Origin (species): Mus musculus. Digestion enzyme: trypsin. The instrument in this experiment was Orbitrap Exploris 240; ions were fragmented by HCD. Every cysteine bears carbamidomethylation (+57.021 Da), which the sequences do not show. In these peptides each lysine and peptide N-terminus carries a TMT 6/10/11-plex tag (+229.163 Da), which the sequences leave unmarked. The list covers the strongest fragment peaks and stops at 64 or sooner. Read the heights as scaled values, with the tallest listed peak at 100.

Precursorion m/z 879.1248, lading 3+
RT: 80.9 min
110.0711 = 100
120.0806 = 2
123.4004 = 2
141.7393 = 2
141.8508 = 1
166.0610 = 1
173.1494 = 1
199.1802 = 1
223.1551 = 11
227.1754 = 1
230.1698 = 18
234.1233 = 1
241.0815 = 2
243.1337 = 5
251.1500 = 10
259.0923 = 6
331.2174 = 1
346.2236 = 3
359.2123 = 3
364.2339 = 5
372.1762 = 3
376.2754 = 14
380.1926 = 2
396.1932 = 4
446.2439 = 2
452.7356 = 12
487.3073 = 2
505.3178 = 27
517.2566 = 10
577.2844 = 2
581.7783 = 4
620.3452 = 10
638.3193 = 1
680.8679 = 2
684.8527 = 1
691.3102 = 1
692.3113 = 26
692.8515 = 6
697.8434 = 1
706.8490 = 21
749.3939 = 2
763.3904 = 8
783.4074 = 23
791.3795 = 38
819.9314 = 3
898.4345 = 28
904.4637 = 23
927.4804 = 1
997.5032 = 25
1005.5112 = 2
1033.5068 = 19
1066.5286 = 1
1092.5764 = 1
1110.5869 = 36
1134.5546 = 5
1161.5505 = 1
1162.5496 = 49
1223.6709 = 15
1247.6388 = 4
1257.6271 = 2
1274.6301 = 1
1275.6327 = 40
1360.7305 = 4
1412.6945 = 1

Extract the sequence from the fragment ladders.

The precursor ion (m/z 879.1248, charge 3+) has a neutral mass of 2634.353 Da.

y-ion ladder, read starting at the C-terminus, from H2O plus a proton (19.018):
y1 376.2754: +357.2576 = K(+229.16)
y2 505.3178: +129.0424 = E
y3 620.3452: +115.0274 = D
y4 783.4074: +163.0622 = Y
y5 898.4345: +115.0271 = D
y6 997.5032: +99.0687 = V
y7 1110.5869: +113.0837 = L/I
y8 1223.6709: +113.0840 = L/I
y9 1360.7305: +137.0596 = H
Between the last y ion and the whole peptide (MH+): 1274.63 = a stretch that the mass alone does not identify

We read the b series from the N-terminus, starting from a proton (1.007):
b1 359.2123: +358.2050 = E with the terminal +229.16
b2 446.2439: +87.0316 = S
b3 577.2844: +131.0405 = M
b4 692.3113: +115.0269 = D
b5 791.3795: +99.0682 = V
b6 904.4637: +113.0842 = L/I
b7 1033.5068: +129.0431 = E
b8 1162.5496: +129.0428 = E
b9 1275.6327: +113.0831 = L/I
b10 1412.6945: +137.0618 = H

The peptide comes out as ESMDVLEELHILVDYDEK, calculated mass 2634.350 Da. Telling L from I takes more than these masses.

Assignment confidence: 99%
Explained peaks: 376.2754 = y1; 505.3178 = y2; 620.3452 = y3; 783.4074 = y4; 898.4345 = y5; 997.5032 = y6; 1110.5869 = y7; 1223.6709 = y8; 1360.7305 = y9; 680.8679 = y9^2; 359.2123 = b1; 446.2439 = b2; 577.2844 = b3; 692.3113 = b4; 791.3795 = b5; 904.4637 = b6; 1033.5068 = b7; 1162.5496 = b8; 1275.6327 = b9; 1412.6945 = b10; 706.8490 = b10^2; 763.3904 = b11^2; 819.9314 = b12^2; 487.3073 = y2-H2O; 1092.5764 = y7-H2O; 1257.6271 = b9-H2O; 697.8434 = b10-H2O^2; 331.2174 = a1; 1005.5112 = a7; 1134.5546 = a8; 1247.6388 = a9; 199.1802 = internal-IL-CO; 223.1551 = internal-LH-CO; 227.1754 = internal-IL; 241.0815 = internal-EE-H2O; 243.1337 = internal-LE; 251.1500 = internal-LH; 259.0923 = internal-EE; 364.2339 = internal-LHI; 372.1762 = internal-LEE; 380.1926 = internal-ELH; 110.0711 = Imm-H; 230.1698 = tag ion